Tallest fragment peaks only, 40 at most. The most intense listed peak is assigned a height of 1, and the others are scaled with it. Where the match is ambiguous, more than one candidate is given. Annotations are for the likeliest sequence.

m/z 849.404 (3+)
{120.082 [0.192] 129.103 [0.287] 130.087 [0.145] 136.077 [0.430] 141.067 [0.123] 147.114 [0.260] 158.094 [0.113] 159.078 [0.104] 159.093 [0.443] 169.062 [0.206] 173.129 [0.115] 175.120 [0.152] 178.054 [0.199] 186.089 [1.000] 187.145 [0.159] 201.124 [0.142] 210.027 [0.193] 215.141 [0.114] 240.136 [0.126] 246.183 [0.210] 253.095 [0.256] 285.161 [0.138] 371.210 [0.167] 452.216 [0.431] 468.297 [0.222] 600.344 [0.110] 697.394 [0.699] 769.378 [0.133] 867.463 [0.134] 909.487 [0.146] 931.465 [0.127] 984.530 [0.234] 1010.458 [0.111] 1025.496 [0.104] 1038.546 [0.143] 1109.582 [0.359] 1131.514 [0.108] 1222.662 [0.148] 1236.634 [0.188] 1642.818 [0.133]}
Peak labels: 147.114 y1+, 246.183 y2+, 600.344 y6+, 697.394 y7+, 931.465 y9+, 186.089 b2+, 285.161 b3+, 129.103 y1-H2O+, 130.087 y1-NH3+, 867.463 y9-CH4SO+, 169.062 b2-NH3+, 158.094 a2+, 141.067 internal-TG-H2O, 159.078 internal-TG, 173.129 internal-VT-CO, 201.124 internal-VT, 240.136 internal-PAA, 253.095 internal-DH, 452.216 internal-PPAAD, 120.082 Imm-F, 136.077 Imm-Y
Putative IDs: {"ANVTGYFSPNDHNVVSM[+15.9949]PPAADVK": "probable"}
Chemical formula: C111H168N30O37S | Matched intensity: 61% | Bond coverage: 7 of 23 | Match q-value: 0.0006 | Source protein: Rho GTPase-activating protein 32 (ARHGAP32, A7KAX9) | Species: Homo sapiens

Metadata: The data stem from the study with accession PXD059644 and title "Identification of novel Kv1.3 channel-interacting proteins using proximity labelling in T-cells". The sample was sourced from Homo sapiens. Experimental condition: strain: Jurkat clone E6-1; material: cells; medium: RPMI-1640 with 10% FBS. The digestion used trypsin. The data come from Q Exactive. Fragment m/z values are singly charged equivalents where a charge could be assigned, and as recorded otherwise.